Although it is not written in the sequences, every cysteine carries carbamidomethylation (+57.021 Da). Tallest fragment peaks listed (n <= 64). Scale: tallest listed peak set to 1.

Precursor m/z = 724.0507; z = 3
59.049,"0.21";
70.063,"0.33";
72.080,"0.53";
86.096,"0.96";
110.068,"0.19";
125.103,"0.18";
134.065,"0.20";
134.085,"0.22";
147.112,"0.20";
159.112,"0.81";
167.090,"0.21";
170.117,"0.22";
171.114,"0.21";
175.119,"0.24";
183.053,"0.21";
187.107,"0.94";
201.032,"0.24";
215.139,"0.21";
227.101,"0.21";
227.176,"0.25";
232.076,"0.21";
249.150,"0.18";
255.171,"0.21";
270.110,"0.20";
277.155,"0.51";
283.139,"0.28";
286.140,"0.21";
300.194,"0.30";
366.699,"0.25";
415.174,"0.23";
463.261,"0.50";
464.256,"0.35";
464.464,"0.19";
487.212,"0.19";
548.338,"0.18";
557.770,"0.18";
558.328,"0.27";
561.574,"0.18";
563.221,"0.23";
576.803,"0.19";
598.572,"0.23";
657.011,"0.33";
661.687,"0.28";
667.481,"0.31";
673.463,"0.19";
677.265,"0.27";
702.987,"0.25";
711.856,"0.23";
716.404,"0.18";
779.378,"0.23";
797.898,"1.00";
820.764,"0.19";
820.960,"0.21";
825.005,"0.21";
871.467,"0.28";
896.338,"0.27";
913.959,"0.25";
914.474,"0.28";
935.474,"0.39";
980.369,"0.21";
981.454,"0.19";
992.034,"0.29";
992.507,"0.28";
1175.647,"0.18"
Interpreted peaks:
mz,ion
147.112,y1 +K
797.898,y15++
992.507,y18++ +LYI
187.107,b2 +SV
300.194,b3 +L
463.261,b4 +Y
711.856,y13-H2O++
558.328,b5-H2O
159.112,a2
70.063,Imm-P
72.080,Imm-V
86.096,Imm-L/I
Best match: SVLYIPGMGPLNNEDVINPK (70%)

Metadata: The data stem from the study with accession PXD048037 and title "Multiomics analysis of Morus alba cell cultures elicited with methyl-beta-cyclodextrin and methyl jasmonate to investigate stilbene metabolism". Species of origin: Morus alba. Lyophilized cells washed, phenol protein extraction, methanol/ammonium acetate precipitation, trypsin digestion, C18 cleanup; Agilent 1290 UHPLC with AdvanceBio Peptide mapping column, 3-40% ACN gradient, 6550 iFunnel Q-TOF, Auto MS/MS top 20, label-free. Sample details: material: suspension culture cells; extract: total protein, phenol extraction, tryptic digest. Enzyme: trypsin. MS instrument: 6550 iFunnel Q-TOF LC/MS | fragmentation: CID.